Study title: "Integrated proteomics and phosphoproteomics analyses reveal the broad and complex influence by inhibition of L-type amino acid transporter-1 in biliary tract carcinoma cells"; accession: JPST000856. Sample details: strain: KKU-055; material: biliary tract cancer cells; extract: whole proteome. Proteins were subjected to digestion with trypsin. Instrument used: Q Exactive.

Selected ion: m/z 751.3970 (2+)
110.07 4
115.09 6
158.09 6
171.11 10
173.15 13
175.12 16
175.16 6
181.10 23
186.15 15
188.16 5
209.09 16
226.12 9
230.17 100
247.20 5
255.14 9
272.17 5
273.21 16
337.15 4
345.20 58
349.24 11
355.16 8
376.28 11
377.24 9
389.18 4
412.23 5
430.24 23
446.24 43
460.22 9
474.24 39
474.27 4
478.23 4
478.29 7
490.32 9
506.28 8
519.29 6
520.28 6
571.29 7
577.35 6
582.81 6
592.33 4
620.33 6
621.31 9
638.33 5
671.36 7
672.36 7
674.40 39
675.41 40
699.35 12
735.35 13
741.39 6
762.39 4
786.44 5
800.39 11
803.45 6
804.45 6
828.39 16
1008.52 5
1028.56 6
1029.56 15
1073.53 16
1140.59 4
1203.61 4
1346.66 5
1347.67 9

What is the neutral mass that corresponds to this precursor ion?
(m/z − 1.00728) × 2 = 1500.779 Da.

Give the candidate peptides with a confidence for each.
(tmt)-DEPQEPSNK(tmt) 0.99

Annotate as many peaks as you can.
230.17,cleaved tag
345.20,b1
446.24,a2
474.24,b2
674.40,y4
828.39,b5
699.35,b4
800.39,a5
376.28,y1
490.32,y2
355.16,internal EPQ
671.36,a4
571.29,b3
577.35,y3
803.45,y5
1028.56,y7
337.15,internal EPQ-H2O

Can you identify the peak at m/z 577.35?
The ion observed at m/z 577.35 is y3. It represents the last 3 residues (SNK), charge 1+.